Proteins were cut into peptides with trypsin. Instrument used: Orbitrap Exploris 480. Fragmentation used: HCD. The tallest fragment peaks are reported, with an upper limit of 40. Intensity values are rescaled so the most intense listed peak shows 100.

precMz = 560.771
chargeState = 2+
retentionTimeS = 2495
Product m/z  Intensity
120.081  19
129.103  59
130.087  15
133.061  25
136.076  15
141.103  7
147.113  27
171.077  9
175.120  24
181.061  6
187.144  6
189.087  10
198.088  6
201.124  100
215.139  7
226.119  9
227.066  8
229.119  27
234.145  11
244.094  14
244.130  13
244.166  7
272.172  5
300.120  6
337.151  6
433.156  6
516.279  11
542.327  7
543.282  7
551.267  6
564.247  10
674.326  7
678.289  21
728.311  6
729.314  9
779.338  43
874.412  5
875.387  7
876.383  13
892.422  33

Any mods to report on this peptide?
Yes, carbamidomethylation on C6.

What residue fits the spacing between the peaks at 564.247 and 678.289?
The residue mass of asparagine (N) is 114.043, which matches the gap of 114.042.

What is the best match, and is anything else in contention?
DILTNC[+57.0215]QEK [very high, 99%]

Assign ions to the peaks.
129.10 is y1-H2O | 130.09 is y1-NH3 | 147.11 is y1 | 187.14 is int LT-CO | 201.12 is a2 | 215.14 is int LT | 229.12 is b2 | 564.25 is y4 | 678.29 is y5 | 779.34 is y6 | 874.41 is y7-H2O | 875.39 is y7-NH3 | 892.42 is y7

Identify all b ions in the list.
b2.

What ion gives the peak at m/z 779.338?
m/z 779.338 is assigned as y6, that is, the last 6 residues (TNCQEK), charge 1+.

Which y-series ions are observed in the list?
y1, y4, y5, y6 and y7.

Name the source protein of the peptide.
Integrin alpha-PS2 (A0A8R2QUN7), residues 1364 to 1372 (not unique: other genes encoding it, 4).